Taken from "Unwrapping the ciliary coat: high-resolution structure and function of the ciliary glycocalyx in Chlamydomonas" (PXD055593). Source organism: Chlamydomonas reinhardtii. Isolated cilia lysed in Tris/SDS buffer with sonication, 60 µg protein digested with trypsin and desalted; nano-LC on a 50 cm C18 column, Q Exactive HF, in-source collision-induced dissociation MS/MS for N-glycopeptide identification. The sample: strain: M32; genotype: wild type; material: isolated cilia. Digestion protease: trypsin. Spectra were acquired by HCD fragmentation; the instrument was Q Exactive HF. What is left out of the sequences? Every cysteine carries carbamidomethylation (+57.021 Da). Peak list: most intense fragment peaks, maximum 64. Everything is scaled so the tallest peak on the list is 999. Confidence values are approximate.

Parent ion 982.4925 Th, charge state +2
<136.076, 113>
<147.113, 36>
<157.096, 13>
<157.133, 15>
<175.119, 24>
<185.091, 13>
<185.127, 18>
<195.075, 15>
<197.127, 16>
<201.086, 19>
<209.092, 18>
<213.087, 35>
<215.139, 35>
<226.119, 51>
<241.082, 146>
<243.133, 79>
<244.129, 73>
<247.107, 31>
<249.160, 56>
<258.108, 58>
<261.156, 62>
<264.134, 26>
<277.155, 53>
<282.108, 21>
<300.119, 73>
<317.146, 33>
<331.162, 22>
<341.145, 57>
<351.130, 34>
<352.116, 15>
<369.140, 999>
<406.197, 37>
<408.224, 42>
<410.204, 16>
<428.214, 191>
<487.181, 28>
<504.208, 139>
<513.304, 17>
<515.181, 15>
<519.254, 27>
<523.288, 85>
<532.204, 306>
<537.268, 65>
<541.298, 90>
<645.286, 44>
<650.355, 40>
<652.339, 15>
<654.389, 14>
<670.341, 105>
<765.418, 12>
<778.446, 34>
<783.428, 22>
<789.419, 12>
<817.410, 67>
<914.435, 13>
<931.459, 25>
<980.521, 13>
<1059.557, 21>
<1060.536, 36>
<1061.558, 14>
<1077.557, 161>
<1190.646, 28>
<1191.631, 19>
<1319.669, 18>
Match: (-17.03)-QEQYLEIPSDKIEFNK
Probability correct: 0.99
Modified residues: cyclisation to pyroglutamate on the N-terminus | Monoisotopic mass: 1962.9575 Da | Backbone bonds with an ion: 12 of 15 | Observed mass: 1962.970 Da | Order taken from the database: Q1-E2, P8-D10
Peak identities: immonium Y 136.076 | y1 147.113 | int(PS-CO) 157.096 | int(PS) 185.091 | a2 213.087 | int(LE-CO) 215.139 | b2 241.082 | int(LE) 243.133 | y2-NH3 244.129 | int(YL-CO) 249.160 | int(EQ) 258.108 | y2 261.156 | int(YL) 277.155 | int(PSD-H2O) 282.108 | int(PSD) 300.119 | int(SDK) 331.162 | a3 341.145 | b3-H2O 351.130 | b3-NH3 352.116 | b3 369.140 | int(YLE) 406.197 | y3 408.224 | int(PSDK) 428.214 | a4 504.208 | b4-NH3 515.181 | y4-H2O 519.254 | b4 532.204 | y4 537.268 | int(PSDKI) 541.298 | b5 645.286 | y5 650.355 | int(PSDKIE) 670.341 | y6 778.446 | y13-H2O^2 789.419 | y9-H2O 1059.557 | y9-NH3 1060.536 | y9 1077.557 | y10 1190.646